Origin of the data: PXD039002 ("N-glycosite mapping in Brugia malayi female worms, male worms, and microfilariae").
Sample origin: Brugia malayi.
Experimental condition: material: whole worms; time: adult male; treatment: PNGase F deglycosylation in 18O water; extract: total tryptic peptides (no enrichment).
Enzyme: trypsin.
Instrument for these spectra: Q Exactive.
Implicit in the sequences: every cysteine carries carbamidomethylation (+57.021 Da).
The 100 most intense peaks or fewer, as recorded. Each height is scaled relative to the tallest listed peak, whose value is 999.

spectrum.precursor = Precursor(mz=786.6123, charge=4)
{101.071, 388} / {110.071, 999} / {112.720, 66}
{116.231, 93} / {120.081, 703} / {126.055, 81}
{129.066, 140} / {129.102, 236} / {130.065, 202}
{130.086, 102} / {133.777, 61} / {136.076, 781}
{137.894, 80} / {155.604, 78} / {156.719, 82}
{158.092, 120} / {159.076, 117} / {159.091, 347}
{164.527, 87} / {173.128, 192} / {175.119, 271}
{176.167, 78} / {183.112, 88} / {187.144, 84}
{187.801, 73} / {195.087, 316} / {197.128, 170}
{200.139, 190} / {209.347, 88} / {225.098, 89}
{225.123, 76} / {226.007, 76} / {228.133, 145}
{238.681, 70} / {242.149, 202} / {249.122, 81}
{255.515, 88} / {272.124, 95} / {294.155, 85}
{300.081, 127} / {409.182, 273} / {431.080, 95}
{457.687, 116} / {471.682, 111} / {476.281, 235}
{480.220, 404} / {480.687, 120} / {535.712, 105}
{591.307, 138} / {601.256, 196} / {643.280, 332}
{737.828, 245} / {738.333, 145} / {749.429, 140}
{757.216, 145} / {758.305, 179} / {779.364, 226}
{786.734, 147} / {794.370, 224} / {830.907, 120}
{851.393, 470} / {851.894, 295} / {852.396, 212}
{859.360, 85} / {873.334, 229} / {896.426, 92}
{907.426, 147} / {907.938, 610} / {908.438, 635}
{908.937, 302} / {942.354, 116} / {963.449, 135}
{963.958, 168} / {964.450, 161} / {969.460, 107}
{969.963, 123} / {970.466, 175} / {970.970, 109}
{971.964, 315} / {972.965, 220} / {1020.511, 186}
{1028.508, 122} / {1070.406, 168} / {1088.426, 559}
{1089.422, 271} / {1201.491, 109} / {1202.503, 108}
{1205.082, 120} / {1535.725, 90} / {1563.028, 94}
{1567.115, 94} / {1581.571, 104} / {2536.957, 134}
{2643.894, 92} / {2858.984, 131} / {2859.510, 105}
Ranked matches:
* HGVDAYDDSQLQLNLDDSHLQGMDTLSR - high
Elemental formula: C130H203N39O50S | Calculated mass: 3142.4262 Da | Cleavages seen: 20 of 27 | From protein: Sodium/hydrogen exchanger (bma-nhx-5, A0A0H5S445) | Position in protein: 515-542 | Taxon: Brugia malayi
Annotated peaks: 110.071 = immonium H, 136.076 = immonium Y, 908.438 = y16²⁺ 13C, 907.938 = y16²⁺, 1088.426 = b10, 851.393 = y15²⁺, 480.220 = b5, 101.071 = immonium Q, 643.280 = b6, 195.087 = b2, 971.964 = y17²⁺, 908.937 = y16²⁺ 13C2, 851.894 = y15²⁺ 13C, 409.182 = b4, 1089.422 = b10 13C, 175.119 = y1, 737.828 = y13²⁺, 476.281 = y4, 873.334 = b8, 779.364 = y7, 794.370 = y14²⁺, 852.396 = y15²⁺ 13C2, 242.149 = int QL, 601.256 = b11²⁺, 200.139 = int LN-CO, 1020.511 = y9, 758.305 = b7, 963.958 = y17-NH3²⁺ 13C, 1070.406 = b10-H2O, 907.426 = y8, 228.133 = int LN, 738.333 = y13²⁺ 13C, 591.307 = y5, 963.449 = y17-NH3²⁺, 1028.508 = y18²⁺, 480.687 = b9²⁺, 158.092 = y1-NH3, 942.354 = b9-H2O, 471.682 = b9-H2O²⁺, 535.712 = b10-H2O²⁺, 272.124 = int GVD, 225.098 = int SH, 294.155 = b3